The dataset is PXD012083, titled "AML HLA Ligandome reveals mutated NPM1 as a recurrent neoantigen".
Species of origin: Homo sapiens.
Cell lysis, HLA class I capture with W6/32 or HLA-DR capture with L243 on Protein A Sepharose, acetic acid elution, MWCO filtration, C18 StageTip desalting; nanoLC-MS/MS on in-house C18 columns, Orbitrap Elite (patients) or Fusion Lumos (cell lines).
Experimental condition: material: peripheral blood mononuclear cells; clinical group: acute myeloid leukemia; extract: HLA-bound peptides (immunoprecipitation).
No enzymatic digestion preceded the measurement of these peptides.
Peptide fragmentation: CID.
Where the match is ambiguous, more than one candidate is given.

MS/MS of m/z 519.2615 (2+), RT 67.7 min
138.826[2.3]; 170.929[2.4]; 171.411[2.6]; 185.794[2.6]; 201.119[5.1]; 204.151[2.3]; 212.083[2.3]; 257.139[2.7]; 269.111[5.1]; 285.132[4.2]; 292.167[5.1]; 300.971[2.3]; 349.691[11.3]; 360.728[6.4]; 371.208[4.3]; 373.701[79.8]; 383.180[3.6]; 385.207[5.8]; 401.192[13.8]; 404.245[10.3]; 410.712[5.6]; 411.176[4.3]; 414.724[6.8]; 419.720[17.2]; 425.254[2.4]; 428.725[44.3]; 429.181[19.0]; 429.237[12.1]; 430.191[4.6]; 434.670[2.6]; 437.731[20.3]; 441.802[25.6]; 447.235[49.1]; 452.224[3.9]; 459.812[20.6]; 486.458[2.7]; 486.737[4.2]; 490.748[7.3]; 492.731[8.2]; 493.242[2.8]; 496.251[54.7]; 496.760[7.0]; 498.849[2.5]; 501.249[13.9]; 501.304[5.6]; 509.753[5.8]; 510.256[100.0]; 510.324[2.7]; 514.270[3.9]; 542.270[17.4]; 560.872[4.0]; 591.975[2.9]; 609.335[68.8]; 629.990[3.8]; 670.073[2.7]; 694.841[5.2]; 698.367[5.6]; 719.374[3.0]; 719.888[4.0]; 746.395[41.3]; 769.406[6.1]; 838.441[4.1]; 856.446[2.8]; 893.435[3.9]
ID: GSFHIRASY (confidence 99%)
Modifications: none | Molecular formula: C47H68N14O13 | Intensity explained: 70% | Backbone bonds with an ion: 8 of 8 | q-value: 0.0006 | Protein's organism: Homo sapiens | Neutral mass: 1036.508 Da | Stretches of unproven order: none
Interpreted peaks: 257.139 is int(FH-CO), 269.111 is y2, 285.132 is int(FH), 349.691 is b6²⁺, 373.701 is y6²⁺, 385.207 is b7²⁺, 401.192 is a4, 411.176 is b4-H2O, 419.720 is b8-H2O²⁺, 428.725 is b8²⁺, 429.181 is b4, 447.235 is y7²⁺, 490.748 is y8²⁺, 496.251 is y4, 510.256 is precursor-H2O²⁺, 542.270 is b5, 609.335 is y5, 698.367 is b6, 746.395 is y6, 769.406 is b7, 838.441 is b8-H2O, 856.446 is b8